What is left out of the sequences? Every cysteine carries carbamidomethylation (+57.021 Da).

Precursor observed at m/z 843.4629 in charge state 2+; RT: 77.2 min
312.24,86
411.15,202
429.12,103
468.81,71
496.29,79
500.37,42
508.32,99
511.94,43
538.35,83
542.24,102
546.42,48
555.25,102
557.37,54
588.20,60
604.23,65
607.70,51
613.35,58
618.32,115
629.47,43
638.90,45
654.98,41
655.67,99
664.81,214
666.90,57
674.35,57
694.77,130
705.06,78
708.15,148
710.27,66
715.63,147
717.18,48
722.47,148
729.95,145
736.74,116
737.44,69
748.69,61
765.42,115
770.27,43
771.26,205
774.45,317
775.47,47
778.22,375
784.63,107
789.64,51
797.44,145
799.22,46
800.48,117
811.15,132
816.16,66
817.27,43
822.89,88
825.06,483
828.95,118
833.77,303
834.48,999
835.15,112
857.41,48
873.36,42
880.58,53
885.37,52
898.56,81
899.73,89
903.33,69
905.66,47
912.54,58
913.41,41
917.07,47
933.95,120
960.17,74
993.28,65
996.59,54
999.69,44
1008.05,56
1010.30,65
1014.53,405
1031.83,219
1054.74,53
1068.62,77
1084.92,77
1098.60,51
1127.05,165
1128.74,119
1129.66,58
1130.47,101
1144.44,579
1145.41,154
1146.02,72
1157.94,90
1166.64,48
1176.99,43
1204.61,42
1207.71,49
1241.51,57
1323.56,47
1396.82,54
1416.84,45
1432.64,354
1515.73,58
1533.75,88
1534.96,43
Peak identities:
618.32: y5
774.45: y7
903.33: y8
1144.44: y10
629.47: y11++
664.81: y12++
722.47: y13++
429.12: b4
542.24: b5
912.54: b8
1068.62: b10
1432.64: b13
1533.75: b14
885.37: y8-H2O
1014.53: y9-NH3
411.15: b4-H2O
765.42: b7-H2O
1515.73: b14-H2O
834.48: parent-H2O++
775.47: y7 iso1
913.41: b8 iso1
1145.41: y10 iso1
Sequence: ELDAIIQEGVHNITK(+6), 0.99
Modified residues: a heavy SILAC label on K15; Monoisotopic mass: 1684.9091 Da; Intensity explained: 38%; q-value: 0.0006; Source protein: ATP-dependent RNA helicase SUPV3L1, mitochondrial (Supv3l1, Q80YD1); Residues the ladder does not order: E1-L2, I6-Q7, G9-V10, H11-I13

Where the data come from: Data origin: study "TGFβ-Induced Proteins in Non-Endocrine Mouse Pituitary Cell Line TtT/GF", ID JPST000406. The specimen is from Mus musculus. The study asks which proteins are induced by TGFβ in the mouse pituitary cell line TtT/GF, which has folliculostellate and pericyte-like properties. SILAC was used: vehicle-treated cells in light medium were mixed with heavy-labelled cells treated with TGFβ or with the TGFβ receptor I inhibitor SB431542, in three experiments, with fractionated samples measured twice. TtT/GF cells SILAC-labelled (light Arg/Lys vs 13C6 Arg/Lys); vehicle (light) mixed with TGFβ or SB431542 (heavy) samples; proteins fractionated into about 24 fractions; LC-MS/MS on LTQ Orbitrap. For digestion, trypsin was used. Instrument: LTQ Orbitrap. Fragment tolerance: 0.5 m/z.